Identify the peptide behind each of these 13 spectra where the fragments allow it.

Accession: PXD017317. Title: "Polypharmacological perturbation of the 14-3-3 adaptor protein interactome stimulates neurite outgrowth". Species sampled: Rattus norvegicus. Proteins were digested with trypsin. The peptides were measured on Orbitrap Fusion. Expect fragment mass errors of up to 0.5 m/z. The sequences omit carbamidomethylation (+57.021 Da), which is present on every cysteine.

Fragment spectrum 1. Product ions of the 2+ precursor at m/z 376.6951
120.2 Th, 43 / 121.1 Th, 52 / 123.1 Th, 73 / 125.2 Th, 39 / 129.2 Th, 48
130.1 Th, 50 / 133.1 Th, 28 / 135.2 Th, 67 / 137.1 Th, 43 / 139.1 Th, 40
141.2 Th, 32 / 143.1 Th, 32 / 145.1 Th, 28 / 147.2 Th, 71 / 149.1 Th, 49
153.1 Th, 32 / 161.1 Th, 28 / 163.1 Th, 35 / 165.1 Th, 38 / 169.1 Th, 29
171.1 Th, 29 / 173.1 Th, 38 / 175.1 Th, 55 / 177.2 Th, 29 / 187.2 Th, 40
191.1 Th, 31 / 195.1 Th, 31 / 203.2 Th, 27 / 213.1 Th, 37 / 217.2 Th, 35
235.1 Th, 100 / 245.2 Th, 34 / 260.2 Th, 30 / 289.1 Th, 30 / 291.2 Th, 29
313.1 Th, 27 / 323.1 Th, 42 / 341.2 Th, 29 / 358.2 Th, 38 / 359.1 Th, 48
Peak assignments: none made
First choice: unidentified

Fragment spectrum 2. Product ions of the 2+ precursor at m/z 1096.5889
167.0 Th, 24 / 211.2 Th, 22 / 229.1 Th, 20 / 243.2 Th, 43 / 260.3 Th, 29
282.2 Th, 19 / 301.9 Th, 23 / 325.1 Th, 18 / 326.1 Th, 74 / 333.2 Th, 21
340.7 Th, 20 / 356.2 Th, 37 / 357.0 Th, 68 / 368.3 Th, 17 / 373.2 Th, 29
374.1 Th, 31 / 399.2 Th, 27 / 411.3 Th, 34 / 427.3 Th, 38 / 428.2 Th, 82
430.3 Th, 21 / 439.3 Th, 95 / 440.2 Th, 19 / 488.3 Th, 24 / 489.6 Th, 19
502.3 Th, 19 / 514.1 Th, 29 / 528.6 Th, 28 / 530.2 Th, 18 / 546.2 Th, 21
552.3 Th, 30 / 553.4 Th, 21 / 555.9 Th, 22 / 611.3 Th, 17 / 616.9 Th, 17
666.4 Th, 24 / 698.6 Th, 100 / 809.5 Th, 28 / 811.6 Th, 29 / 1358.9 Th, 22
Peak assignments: 373.2 y3 | 488.3 y4 | 698.6 y6 | 811.6 y7 | 1358.9 y12 | 374.1 b3 | 243.2 b2-NH3 | 356.2 b3-H2O | 357.0 b3-NH3 | 427.3 b4-H2O | 428.2 b4-NH3 | 260.3 y2 or b2
First choice: QMNAFLEGFTELLPIDLIK [good, 90%]
Species: Rattus norvegicus

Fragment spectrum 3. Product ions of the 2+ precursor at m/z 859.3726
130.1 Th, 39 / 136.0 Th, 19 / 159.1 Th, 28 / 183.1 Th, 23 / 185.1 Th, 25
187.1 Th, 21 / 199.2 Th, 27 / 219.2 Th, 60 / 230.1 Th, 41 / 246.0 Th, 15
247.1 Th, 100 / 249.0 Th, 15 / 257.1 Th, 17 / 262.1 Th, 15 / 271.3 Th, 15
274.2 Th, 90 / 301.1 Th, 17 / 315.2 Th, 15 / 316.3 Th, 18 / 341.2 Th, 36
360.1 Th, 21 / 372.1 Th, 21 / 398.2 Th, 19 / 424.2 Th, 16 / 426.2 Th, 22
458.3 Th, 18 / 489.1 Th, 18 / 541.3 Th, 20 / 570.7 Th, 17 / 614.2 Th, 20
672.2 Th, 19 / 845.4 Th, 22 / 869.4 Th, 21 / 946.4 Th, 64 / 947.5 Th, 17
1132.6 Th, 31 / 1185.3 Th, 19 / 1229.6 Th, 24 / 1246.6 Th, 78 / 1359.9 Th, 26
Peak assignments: none made
First choice: no reliable match

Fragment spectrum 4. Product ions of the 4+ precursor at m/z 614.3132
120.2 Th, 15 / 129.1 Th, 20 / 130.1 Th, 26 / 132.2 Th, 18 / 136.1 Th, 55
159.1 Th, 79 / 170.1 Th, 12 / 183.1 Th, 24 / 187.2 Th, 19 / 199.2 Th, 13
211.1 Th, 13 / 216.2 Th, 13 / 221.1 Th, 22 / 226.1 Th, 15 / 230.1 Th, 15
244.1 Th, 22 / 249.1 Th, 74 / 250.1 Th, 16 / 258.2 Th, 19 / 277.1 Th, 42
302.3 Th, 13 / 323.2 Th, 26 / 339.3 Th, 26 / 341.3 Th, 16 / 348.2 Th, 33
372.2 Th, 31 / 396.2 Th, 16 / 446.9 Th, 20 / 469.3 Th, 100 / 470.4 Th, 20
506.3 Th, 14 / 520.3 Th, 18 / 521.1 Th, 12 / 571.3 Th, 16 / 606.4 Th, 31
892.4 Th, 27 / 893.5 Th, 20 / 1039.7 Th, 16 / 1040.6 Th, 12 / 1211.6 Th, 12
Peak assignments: none made
First choice: unknown

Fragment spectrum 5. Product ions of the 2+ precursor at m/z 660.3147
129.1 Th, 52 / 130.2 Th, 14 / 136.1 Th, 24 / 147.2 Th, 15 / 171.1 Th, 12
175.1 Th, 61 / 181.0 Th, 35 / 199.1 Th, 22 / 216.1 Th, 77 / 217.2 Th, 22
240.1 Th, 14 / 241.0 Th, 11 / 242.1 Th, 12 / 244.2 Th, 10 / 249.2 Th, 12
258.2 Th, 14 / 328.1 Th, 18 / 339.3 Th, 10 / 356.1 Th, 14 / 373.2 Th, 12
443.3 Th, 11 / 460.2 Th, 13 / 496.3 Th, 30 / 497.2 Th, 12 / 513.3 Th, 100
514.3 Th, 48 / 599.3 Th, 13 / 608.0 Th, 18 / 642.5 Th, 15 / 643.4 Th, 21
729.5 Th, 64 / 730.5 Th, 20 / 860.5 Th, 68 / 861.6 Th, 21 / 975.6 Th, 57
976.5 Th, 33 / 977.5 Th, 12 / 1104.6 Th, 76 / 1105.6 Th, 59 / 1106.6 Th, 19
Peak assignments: 175.1 y1 | 513.3 y4 | 642.5 y5 | 729.5 y6 | 860.5 y7 | 975.6 y8 | 1104.6 y9 | 216.1 b2 | 460.2 b4 | 608.0 y10-H2O++ | 199.1 b2-NH3 | 328.1 b3-NH3 | 443.3 b4-NH3 | 730.5 y6 isotope | 861.6 y7 isotope | 976.5 y8 isotope | 1105.6 y9 isotope
First choice: SQEDMSEPLKR [firm, 99%]
Species: Rattus norvegicus

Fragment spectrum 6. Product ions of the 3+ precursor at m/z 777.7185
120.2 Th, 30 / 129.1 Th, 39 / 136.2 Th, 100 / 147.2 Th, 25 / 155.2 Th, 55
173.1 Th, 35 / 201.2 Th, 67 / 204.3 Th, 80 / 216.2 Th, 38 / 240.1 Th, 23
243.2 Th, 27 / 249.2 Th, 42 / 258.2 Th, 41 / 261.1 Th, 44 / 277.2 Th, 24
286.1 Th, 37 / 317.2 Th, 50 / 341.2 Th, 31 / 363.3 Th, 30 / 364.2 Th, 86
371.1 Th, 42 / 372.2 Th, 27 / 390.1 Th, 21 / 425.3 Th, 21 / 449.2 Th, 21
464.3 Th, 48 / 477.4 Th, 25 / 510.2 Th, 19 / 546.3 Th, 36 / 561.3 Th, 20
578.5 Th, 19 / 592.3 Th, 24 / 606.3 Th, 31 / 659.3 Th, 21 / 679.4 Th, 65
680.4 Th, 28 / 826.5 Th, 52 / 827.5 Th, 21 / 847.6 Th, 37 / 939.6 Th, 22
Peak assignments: 147.2 y1 | 204.3 y2 | 317.2 y3 | 464.3 y4 | 592.3 y5 | 679.4 y6 | 826.5 y7 | 939.6 y8 | 201.2 b2 | 364.2 b3 | 477.4 b4 | 606.3 b5 | 847.6 b7 | 129.1 y1-H2O | 173.1 a2 | 120.2 F immonium | 136.2 Y immonium | 680.4 y6 isotope | 827.5 y7 isotope
First choice: AEYLEQLPGMMELFSQFLGK [firm, 99%]

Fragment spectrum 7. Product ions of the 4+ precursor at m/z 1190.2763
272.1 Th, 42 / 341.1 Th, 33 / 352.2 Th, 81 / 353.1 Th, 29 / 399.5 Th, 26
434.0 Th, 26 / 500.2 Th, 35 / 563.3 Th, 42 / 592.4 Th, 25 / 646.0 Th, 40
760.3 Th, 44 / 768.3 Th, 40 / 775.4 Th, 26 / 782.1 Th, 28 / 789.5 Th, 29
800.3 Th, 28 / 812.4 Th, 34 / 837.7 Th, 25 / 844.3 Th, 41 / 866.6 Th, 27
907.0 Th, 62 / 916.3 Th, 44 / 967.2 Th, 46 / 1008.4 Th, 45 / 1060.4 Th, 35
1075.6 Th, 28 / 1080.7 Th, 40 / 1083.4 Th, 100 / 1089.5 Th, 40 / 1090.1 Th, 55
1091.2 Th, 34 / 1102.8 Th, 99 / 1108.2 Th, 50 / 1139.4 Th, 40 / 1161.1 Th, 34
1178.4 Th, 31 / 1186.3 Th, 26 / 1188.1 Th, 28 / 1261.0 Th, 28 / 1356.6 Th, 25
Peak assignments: none made
First choice: not identified

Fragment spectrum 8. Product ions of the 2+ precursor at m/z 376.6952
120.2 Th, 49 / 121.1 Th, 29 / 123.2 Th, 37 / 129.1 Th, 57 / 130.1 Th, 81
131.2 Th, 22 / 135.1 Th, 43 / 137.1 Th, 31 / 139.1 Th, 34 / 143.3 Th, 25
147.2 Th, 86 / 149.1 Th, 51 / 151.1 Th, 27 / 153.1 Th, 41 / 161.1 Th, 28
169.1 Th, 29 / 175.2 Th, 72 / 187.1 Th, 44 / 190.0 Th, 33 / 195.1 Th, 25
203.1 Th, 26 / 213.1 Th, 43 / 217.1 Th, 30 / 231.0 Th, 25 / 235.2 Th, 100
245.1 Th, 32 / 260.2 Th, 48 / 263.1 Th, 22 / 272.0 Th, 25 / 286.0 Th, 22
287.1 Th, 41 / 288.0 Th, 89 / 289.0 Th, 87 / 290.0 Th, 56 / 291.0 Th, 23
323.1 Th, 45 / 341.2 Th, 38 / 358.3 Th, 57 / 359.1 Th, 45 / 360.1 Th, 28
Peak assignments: none made
First choice: no confident match

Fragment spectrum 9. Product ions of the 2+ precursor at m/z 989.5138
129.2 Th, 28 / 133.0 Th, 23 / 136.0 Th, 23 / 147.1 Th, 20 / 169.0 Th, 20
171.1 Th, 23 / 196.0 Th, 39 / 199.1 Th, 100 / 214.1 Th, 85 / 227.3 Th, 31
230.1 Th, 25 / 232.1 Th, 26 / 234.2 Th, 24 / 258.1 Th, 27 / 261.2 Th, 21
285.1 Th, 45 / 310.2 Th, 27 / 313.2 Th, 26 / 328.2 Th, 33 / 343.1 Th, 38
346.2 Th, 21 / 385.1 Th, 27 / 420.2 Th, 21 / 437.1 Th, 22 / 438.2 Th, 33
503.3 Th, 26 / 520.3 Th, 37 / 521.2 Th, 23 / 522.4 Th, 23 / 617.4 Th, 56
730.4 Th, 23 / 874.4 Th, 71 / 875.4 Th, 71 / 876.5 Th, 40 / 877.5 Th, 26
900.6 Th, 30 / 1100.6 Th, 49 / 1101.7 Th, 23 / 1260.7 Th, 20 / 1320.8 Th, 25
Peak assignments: 147.1 y1 | 503.3 y4 | 617.4 y5 | 730.4 y6 | 900.6 y8 | 1100.6 y10 | 1320.8 y12 | 874.4 y16++ | 232.1 b3 | 129.2 y1-H2O | 258.1 y2-NH3 | 214.1 b3-H2O | 313.2 b4-H2O | 136.0 Y immonium | 1101.7 y10 isotope
First choice: GSSVPTEGYISGLLNDIQK [good, 90%]
Species: Rattus norvegicus

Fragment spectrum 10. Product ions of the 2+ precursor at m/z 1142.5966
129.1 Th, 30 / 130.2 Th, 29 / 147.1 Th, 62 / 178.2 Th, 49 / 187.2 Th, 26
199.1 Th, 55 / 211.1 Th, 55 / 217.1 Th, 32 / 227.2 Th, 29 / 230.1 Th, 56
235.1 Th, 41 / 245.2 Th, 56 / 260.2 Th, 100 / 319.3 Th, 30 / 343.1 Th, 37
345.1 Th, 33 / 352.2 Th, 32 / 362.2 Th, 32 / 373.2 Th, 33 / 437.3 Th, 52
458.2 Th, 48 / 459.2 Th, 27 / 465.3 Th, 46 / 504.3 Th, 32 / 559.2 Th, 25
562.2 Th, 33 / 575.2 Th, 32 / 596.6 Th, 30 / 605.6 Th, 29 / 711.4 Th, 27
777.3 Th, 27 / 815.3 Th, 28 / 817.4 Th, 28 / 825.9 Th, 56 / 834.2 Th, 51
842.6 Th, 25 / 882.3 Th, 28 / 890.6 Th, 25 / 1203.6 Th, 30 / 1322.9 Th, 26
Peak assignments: none made
First choice: not identified

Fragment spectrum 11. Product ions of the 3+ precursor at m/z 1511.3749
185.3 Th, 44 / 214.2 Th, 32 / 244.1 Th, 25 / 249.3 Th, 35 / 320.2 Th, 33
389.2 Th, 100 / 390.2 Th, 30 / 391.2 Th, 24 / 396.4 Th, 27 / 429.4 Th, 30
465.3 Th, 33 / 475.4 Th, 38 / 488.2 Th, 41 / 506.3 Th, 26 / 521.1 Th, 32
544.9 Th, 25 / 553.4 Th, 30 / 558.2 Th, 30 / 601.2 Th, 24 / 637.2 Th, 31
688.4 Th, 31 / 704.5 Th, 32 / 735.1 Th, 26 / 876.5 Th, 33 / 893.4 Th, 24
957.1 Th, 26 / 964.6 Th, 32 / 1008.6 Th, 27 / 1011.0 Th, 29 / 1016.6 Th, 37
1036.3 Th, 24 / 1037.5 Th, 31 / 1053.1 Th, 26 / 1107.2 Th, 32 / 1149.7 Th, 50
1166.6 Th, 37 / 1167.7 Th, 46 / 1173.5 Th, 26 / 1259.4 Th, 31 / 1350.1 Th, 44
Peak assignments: none made
First choice: none found

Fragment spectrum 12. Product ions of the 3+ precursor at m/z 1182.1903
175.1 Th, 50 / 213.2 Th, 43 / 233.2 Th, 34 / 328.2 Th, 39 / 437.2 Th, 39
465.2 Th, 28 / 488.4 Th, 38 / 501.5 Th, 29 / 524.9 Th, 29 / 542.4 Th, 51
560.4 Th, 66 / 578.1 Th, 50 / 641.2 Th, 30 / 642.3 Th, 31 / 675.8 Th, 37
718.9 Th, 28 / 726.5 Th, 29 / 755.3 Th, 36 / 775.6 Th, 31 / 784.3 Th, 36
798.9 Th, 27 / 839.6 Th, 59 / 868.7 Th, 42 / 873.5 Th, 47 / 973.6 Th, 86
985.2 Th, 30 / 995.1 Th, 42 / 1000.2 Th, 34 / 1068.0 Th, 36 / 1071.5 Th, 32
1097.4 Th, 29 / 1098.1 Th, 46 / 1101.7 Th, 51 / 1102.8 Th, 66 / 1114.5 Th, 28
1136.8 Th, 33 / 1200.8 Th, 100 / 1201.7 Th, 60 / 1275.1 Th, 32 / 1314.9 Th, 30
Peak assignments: none made
First choice: no confident match

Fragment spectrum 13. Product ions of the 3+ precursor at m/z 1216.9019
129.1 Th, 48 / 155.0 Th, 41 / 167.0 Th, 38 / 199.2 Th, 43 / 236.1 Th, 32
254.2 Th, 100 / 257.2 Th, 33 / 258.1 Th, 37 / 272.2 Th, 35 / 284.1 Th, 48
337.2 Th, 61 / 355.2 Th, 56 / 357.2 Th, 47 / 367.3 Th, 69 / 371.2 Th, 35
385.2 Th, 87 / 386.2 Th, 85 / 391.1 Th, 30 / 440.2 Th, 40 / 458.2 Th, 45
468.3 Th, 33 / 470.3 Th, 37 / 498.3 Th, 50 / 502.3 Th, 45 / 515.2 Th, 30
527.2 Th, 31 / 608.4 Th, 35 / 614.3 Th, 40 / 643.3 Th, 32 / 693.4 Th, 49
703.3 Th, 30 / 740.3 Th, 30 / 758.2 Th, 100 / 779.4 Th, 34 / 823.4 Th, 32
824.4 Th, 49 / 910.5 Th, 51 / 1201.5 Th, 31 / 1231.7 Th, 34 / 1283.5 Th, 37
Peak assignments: 502.3 y4 | 823.4 y7 | 910.5 y8 | 1231.7 y11 | 458.2 b5 | 1283.5 b13 | 129.1 y1-H2O | 257.2 y2-H2O | 385.2 y3-H2O | 527.2 b6-H2O | 272.2 a3
First choice: DSPTGSSGSFSLCPGVTPSSILPGESSFSSSFVQQK [tentative, 60%]; else another sequence or form [tentative, 40%]